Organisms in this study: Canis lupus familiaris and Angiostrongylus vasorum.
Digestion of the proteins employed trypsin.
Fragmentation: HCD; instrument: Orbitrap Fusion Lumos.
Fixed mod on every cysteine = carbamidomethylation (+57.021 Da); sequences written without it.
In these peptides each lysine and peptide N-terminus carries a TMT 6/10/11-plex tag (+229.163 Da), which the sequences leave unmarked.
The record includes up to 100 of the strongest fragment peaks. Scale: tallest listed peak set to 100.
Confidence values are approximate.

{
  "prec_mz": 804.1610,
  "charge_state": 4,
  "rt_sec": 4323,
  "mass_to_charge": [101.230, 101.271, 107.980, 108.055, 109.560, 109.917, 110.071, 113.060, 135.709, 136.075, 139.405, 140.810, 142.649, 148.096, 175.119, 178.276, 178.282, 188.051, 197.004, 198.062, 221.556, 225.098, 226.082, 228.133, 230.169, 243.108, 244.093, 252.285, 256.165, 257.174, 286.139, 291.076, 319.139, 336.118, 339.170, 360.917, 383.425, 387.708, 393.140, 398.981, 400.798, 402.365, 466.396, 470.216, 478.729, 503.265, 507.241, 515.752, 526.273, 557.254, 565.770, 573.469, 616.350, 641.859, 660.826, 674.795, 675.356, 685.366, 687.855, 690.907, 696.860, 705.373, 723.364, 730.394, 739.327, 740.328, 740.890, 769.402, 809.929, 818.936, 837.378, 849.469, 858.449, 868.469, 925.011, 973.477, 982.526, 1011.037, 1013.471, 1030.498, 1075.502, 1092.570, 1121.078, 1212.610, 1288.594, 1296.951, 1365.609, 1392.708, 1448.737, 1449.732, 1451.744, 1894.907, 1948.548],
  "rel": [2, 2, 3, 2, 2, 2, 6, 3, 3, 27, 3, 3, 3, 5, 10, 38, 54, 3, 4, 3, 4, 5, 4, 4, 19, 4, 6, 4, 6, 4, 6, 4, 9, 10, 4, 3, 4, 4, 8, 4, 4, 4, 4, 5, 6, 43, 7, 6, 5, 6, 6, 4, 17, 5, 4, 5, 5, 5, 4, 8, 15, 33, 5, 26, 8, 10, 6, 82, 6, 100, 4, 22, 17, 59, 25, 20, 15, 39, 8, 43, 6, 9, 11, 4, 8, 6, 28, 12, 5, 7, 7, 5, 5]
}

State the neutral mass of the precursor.
Multiplying (m/z − 1.00728) by 4 gives a neutral mass of 3212.615 Da.

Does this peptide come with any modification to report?
No, nothing to report.

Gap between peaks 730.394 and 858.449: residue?
The observed gap, 128.055, agrees with the residue mass of glutamine (Q), 128.059.

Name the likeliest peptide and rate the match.
1. SADLNQDGYGDLVVGAPGYSRPGHVQVGR 99%

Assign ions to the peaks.
y1 = 175.119, y8 = 849.469, y13++ = 705.373, y14++ = 740.890, y15++ = 769.402, y16++ = 818.936, y17++ = 868.469, y18++ = 925.011, y19++ = 982.526, y20++ = 1011.037, y21++ = 1092.570, y22++ = 1121.078, b3 = 503.265, b4 = 616.350, b5 = 730.394, b6 = 858.449, b7 = 973.477, b8 = 1030.498, b11 = 1365.609, y13-NH3 = 1392.708, y13-NH3++ = 696.860, y16-H2O++ = 809.929, b8-NH3 = 1013.471, internal LN = 228.133, internal NQ = 243.108, internal QD = 244.093, internal VVG = 256.165, internal GDL = 286.139, internal DGY = 336.118, internal DGYG = 393.140, H immonium = 110.071, Y immonium = 136.075, whole tag = 230.169

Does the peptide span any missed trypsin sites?
No missed cleavages.

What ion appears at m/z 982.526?
That's y19++ at m/z 982.526, in other words the last 19 residues (DLVVGAPGYSRPGHVQVGR), charge 2+.

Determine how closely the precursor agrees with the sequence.
Against the calculated m/z of 804.1614, the error is -0.5 ppm.